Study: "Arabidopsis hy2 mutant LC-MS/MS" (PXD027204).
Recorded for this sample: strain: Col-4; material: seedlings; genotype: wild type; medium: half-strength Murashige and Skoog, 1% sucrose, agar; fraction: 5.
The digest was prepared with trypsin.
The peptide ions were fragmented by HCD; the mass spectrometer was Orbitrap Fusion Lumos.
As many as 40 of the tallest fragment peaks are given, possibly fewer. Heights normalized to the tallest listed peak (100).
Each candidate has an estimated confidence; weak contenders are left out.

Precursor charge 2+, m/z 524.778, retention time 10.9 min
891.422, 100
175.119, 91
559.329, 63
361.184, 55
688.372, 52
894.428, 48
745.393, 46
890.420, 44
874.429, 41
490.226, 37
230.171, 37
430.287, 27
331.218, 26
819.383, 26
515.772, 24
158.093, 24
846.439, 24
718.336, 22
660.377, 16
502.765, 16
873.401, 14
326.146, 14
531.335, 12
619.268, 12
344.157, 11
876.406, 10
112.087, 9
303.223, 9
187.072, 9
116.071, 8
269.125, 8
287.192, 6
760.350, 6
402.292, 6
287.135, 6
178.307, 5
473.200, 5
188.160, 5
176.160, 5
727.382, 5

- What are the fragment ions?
  y1 at 175.12; y3 at 361.18; y4 at 490.23; y5 at 619.27; y6 at 718.34; b1 at 331.22; b2 at 430.29; b3 at 559.33; b4 at 688.37; b5 at 745.39; b6 at 874.43; y1-NH3 at 158.09; y2-NH3 at 287.14; y3-NH3 at 344.16; y4-NH3 at 473.20; b5-H2O at 727.38; a1 at 303.22; a2 at 402.29; a3 at 531.34; a4 at 660.38; a6 at 846.44; prec-H2O^2 at 515.77; EG internal at 187.07; Imm-R-NH3 at 112.09; intact tag at 230.17

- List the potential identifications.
  1) (tmt)-TVEEGER, probability 0.99

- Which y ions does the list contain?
  y1, y3, y4, y5 and y6.

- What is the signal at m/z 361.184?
  m/z 361.184 = y3; the last 3 residues (GER), charge 1+.